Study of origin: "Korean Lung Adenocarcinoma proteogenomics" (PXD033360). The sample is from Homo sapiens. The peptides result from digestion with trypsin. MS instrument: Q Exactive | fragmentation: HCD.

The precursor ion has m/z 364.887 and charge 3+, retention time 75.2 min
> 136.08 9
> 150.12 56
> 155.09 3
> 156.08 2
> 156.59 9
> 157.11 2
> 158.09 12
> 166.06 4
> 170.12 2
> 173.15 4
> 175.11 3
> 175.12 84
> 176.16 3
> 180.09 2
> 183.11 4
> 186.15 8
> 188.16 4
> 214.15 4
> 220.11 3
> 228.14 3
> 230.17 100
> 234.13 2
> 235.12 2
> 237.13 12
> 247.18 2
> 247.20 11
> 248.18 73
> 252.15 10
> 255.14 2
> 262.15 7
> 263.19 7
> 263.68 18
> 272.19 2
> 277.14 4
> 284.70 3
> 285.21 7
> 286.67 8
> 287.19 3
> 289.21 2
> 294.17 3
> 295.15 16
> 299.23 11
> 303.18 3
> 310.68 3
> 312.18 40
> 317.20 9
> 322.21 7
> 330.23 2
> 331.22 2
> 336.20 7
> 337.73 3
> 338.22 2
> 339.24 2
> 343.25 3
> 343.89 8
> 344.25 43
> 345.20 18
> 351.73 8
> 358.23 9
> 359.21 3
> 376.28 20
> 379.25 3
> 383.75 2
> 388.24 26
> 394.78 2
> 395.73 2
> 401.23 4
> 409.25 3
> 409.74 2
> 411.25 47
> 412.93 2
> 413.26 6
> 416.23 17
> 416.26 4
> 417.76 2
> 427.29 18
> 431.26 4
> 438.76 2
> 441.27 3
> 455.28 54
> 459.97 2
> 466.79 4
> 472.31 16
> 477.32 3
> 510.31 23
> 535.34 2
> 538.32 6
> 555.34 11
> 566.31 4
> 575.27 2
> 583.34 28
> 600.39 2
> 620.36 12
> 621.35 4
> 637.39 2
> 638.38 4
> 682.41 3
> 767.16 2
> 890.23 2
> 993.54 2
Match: [+229.1629]-PQQVVHR (prob. 98%)
Chemical formula: C45[13C]4H82N15[15N]O12; Backbone bonds with an ion: 5 of 6; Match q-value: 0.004; Source protein: Coatomer subunit zeta-1 (COPZ1, P61923); Position in protein: 139-145; Protein's organism: Homo sapiens; Measured neutral mass: 1091.639 Da; Specificity: one end was not made by the enzyme
Explained peaks: 156.59 -> y2(2+); 157.11 -> y1-18; 158.09 -> y1-17; 175.12 -> y1; 230.17 -> intact tag; 294.17 -> y2-18; 295.15 -> y2-17; 299.23 -> a1; 312.18 -> y2; 336.20 -> internal VVH; 359.21 -> prec-17(3+); 411.25 -> y3; 427.29 -> a2; 455.28 -> b2; 510.31 -> y4; 555.34 -> a3; 566.31 -> b3-17; 583.34 -> b3; 621.35 -> y5-17; 638.38 -> y5; 682.41 -> b4